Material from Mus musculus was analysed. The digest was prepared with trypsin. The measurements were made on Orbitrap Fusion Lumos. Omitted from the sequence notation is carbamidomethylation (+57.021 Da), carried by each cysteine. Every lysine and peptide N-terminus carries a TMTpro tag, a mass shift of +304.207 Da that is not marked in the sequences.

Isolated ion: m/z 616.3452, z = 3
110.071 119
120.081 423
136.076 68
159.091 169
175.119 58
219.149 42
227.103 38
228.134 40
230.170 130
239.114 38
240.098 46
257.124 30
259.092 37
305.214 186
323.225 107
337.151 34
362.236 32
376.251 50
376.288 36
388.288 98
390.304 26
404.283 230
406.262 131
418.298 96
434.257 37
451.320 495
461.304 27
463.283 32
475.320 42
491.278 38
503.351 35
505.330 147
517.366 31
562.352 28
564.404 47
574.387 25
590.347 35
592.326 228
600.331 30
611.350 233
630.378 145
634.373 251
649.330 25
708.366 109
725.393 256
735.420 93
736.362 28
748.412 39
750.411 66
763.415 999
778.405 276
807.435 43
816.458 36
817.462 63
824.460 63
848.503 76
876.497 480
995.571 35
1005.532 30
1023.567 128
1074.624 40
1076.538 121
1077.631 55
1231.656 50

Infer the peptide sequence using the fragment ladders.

The precursor, m/z 616.3452 with charge state 3+, has neutral mass 1846.014 Da.

y ladder, read from the C-terminal end, beginning with water plus a proton (19.018):
y1 451.320: +432.302 = K(+304.21)
y2 611.350: +160.030 = C(+57.02)
y3 725.393: +114.043 = N
y4 824.460: +99.067 = V
MH+ exceeds the last y ion by 1022.56, corresponding to a gap that this step does not resolve

b series, read from the N-terminus, beginning at a proton (1.007):
b1 406.262: +405.255 = T with the terminal +304.21
b2 505.330: +99.068 = V
b3 634.373: +129.043 = E
b4 763.415: +129.042 = E
b5 876.497: +113.082 = L/I
b6 1023.567: +147.070 = F

Calculated mass 1846.016 Da; matched peptide TVEELFVNCK. The steps do not tell L from I, so the letters chosen there are not shown by the ladders.

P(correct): 99%
Matched peaks:
ion	m/z
b4	763.42
y1	451.32
b5	876.50
immonium F	120.08
y3	725.39
b3	634.37
y2	611.35
tag ion	305.21
b2	505.33
b1	406.26
b6	1023.57
y3-NH3	708.37
a4	735.42
a5	848.50
y4	824.46
y4-NH3	807.44
int. EE	259.09
a6	995.57